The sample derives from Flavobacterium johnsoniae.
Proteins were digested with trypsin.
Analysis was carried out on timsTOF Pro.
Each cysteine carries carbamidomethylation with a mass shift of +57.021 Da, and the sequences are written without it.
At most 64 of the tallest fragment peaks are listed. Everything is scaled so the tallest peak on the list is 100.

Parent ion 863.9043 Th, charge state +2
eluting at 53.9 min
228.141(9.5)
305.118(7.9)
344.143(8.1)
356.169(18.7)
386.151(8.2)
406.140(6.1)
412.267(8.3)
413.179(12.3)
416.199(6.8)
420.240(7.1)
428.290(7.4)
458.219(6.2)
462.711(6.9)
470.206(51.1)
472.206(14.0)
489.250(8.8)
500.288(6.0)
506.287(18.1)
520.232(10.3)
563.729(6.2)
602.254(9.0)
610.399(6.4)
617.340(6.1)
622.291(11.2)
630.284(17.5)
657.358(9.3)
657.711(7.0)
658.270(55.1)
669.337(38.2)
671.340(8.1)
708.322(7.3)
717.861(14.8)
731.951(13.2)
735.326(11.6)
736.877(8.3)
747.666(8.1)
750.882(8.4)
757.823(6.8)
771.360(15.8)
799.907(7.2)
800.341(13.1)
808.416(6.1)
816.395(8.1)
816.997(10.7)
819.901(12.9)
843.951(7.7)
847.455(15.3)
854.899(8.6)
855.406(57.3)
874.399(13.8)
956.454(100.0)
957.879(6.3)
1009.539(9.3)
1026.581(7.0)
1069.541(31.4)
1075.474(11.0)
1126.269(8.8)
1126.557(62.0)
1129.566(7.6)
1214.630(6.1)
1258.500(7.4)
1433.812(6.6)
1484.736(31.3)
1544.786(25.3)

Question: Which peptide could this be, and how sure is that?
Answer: {"(pyro)-QMLGGMGITGEYSIMR": "99%"}

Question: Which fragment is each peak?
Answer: 956.454 is y_8; 1126.557 is y_10; 855.406 is y_7; 658.270 is b_7; 470.206 is b_5; 669.337 is y_5; 1069.541 is y_9; 1484.736 is y_14; 356.169 is b_3; 771.360 is b_8; 413.179 is b_4; 489.250 is y_4-NH3; 854.899 is parent-H2O++

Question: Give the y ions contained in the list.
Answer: y5, y7, y8, y9, y10 and y14.

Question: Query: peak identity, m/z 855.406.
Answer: The peak at m/z 855.406 is assigned to y_7, which represents the last 7 residues (GEYSIMR), charge 1+.

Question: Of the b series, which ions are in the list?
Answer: b3, b4, b5, b7 and b8.

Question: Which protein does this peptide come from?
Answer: glutaryl-CoA dehydrogenase (ETF) (BKM63_07410, A0A1J7CM86), residues 344 to 359 (other genes whose proteins hold it: 1).